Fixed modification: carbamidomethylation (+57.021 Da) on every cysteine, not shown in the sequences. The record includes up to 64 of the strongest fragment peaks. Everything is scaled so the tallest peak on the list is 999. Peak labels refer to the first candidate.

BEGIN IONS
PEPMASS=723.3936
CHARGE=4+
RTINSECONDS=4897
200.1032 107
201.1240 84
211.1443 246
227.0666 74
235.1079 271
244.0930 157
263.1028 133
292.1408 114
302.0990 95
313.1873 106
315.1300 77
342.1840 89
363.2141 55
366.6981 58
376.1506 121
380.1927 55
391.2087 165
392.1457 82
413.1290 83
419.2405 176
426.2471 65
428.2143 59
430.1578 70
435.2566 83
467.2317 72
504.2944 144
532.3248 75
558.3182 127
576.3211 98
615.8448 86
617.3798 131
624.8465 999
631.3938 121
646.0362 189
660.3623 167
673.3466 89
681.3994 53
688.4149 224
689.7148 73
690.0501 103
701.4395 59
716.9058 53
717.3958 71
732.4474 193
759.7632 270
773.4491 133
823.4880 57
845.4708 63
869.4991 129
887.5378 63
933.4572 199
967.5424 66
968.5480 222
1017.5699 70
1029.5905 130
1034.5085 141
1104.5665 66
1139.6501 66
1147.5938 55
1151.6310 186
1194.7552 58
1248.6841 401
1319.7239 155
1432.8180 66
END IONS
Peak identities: 419.2405 (y3 +PFR), 532.3248 (y4 +I), 631.3938 (y5 +V), 732.4474 (y6 +T), 869.4991 (y7 +H), 435.2566 (y7(2+)), 1151.6310 (y10 +PGQ), 576.3211 (y10(2+)), 1248.6841 (y11 +P), 624.8465 (y11(2+)), 1319.7239 (y12 +A), 660.3623 (y12(2+)), 1432.8180 (y13 +I), 716.9058 (y13(2+)), 773.4491 (y14(2+) +L), 968.5480 (y18(2+)), 646.0362 (y18(3+)), 689.7148 (y19(3+) +M), 759.7632 (y21(3+) +PL), 313.1873 (b3 +LAQ), 428.2143 (b4 +D), 426.2471 (y7-H2O(2+)), 615.8448 (y11-H2O(2+)), 200.1032 (int(AQ)), 201.1240 (int(TV)), 211.1443 (int(PL)), 244.0930 (int(QD)), 292.1408 (int(PGH)), 302.0990 (int(DGE)), 315.1300 (int(AQD)), 342.1840 (int(PLM)), 380.1927 (int(PPGQ)), 391.2087 (int(PGHV)), 430.1578 (int(QDGE)), 504.2944 (int(PGHVL)), 617.3798 (int(PGHVLI)), 690.0501 (y19(3+) M+1)
What it could be:
1) LAQDGEPLMPGHVLIAPPGQHTVIPFR - 99%
Calculated mass: 2889.5324 Da; Source protein: Protein-glutamate methylesterase/protein-glutamine glutaminase 2 (cheB2, Q1D225); Protein positions: 218-244; Observed mass: 2889.545 Da; Residues the ladder does not order: L1-Q3, G5-E6, P7-L8, P10-V13, P18-Q20, P25-R27

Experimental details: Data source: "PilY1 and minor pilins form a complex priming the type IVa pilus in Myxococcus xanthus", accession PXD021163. Origin (species): Myxococcus xanthus DK 1622. The protease here was trypsin. The mass spectrometer used for acquisition was Q Exactive.